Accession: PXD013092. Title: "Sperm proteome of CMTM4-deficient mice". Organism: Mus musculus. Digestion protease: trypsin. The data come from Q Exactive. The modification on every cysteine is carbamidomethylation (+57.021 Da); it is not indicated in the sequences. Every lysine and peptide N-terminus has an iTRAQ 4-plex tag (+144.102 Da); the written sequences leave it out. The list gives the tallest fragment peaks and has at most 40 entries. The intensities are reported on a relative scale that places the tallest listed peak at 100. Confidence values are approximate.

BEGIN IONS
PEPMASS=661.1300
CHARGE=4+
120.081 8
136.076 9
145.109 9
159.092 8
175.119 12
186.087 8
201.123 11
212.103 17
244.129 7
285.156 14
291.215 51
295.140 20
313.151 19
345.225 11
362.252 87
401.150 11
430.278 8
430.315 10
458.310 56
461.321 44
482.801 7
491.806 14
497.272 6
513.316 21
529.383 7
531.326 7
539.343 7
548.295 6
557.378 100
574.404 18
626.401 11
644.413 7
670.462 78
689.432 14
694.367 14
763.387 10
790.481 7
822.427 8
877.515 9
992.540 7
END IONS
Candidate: SLLVIPNTLAVNAAQDSTDLVAK
Estimated probability: 99%
Molecular formula: C111[13C]6H201N29[15N]2O37 | Matched intensity: 76% | Bond coverage: 12 of 22 | Protein's organism: Mus musculus | Stretches of unproven order: S1-L2, P6-Q15
Peak identities: 145.109 is cleaved tag, 186.087 is int. NA, 212.103 is int. PN, 285.156 is int. AVN, 291.215 is y1, 295.140 is int. PNT-H2O, 313.151 is int. PNT, 345.225 is b2, 362.252 is y2, 430.315 is a3, 458.310 is b3, 461.321 is y3, 497.272 is int. PNTLA, 529.383 is a4, 557.378 is b4, 574.404 is y4, 670.462 is b5, 689.432 is y5, 790.481 is y6, 877.515 is y7, 992.540 is y8